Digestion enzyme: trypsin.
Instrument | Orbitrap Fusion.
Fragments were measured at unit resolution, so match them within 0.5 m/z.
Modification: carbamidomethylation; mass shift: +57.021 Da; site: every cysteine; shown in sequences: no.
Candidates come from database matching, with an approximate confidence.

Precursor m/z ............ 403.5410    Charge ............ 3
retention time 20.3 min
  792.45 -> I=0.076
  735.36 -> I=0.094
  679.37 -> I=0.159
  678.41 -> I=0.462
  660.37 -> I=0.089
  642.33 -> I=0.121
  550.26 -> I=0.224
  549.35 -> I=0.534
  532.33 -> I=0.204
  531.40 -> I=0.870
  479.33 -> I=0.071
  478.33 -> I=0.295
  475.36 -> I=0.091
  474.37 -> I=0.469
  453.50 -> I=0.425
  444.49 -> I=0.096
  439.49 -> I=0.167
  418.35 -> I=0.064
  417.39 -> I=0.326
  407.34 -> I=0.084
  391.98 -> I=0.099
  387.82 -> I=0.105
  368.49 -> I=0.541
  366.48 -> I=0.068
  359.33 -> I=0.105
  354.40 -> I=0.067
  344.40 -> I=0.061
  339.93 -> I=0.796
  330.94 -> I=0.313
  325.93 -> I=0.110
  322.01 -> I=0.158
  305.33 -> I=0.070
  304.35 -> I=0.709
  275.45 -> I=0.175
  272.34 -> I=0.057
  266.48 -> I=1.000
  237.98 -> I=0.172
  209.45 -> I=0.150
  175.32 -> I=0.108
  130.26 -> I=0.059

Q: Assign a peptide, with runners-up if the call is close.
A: {"KFMAAEGGIER": "99%"}

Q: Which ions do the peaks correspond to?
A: y5(2+) (266.48) | y5 (531.40) | b6(2+) (339.93) | y2 (304.35) | b7(2+) (368.49) | b5 (549.35) | y4 (474.37) | b6 (678.41) | b9(2+) (453.50) | y3 (417.39) | y6(2+) (330.94) | b4 (478.33) | b5 isotope (550.26) | y5 isotope (532.33) | b5(2+) (275.45) | y4(2+) (237.98) | b6 isotope (679.37) | y3(2+) (209.45) | y1 (175.32) | b7-H2O(2+) (359.33) | b8-H2O(2+) (387.82) | b9-H2O(2+) (444.49) | b7 (735.36) | y4 isotope (475.36) | y6 or b6-H2O (660.37) | b3 (407.34) | b8 (792.45) | b4 isotope (479.33) | y7(2+) (366.48) | y3 isotope (418.35)